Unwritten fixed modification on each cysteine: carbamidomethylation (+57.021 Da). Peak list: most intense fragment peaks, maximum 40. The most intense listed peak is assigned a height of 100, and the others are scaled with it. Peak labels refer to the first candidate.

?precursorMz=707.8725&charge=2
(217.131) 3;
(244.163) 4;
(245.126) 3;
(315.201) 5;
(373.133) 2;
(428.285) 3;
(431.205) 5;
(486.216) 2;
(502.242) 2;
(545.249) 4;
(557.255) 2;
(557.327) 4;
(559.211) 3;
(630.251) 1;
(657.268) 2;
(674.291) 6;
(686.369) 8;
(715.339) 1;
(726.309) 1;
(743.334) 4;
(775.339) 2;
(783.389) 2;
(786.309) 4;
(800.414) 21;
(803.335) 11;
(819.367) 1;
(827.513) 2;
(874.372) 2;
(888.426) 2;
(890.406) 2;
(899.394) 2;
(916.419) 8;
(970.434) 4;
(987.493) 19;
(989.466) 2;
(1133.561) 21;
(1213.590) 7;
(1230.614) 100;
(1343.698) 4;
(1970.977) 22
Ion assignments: y2+ = 244.163 | y3+ = 315.201 | y4+ = 428.285 | y5+ = 557.327 | y6+ = 686.369 | y7+ = 800.414 | y9+ = 1133.561 | y10+ = 1230.614 | y11+ = 1343.698 | y7-NH3+ = 783.389 | y10-NH3+ = 1213.590 | b8-NH3+ = 970.434 | int. PF-CO = 217.131 | int. PF = 245.126 | int. NEE = 373.133 | int. PFW = 431.205 | int. NEEI = 486.216 | int. PFWN = 545.249 | int. WNEE = 559.211 | int. PFWNE = 674.291 | int. PFWNEE = 803.335
First choice: ALPFWNEEIAPK - 99%
Modifications: none
Elemental formula: C68H99N15O18
Mass error: +0.8 ppm
Cleavages seen: 9 of 11

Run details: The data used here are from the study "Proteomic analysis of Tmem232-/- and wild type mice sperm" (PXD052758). Sample species: Mus musculus. The sample: material: sperm from caudal epididymis; time: 8 weeks old; multiplexed genotypes: Tmem232 knockout and wild type. Proteolysis: trypsin. Instrument used: timsTOF Pro. Note that fragments of known charge are reported as if singly charged.